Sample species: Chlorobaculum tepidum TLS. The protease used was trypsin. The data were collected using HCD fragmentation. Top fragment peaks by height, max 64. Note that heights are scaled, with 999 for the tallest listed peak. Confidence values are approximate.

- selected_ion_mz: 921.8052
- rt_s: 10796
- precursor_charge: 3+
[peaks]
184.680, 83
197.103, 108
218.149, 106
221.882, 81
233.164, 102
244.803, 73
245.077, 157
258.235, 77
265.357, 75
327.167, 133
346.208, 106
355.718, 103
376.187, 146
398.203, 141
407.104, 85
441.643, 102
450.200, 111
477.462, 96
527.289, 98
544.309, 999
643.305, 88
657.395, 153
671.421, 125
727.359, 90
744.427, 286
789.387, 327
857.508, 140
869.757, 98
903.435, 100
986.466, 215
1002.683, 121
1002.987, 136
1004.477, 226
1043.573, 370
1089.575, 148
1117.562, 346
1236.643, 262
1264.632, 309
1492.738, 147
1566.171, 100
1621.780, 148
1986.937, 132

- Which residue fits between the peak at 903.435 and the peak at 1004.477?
  Taking the difference yields 101.042, in agreement with threonine (T), residue mass 101.048.

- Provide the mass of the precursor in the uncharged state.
  By the relation M = (m/z − 1.00728) × 3, M is 2762.394 Da.

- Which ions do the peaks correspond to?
  197.103 [b2-NH3], 218.149 [y2], 245.077 [DE internal], 327.167 [PTQ internal], 346.208 [y3], 376.187 [FLD internal], 398.203 [PTQA internal], 544.309 [y5], 657.395 [y6], 744.427 [y7], 789.387 [b7], 857.508 [y8], 903.435 [b9], 986.466 [b10-H2O], 1004.477 [b10], 1043.573 [y10], 1089.575 [a11], 1117.562 [b11], 1236.643 [a12], 1264.632 [b12], 1492.738 [b14], 1621.780 [b15]

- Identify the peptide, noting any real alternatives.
  GRFELADGGTLFLDEVGELSLPTQAK
Confidence: 90%

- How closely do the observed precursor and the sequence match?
  That is an error of -6.8 ppm, since the calculated m/z is 921.8115.

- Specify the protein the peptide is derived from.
  Nitrogen fixation specific regulatory protein nifA (nifA, Q8KC95), residues 314 to 339.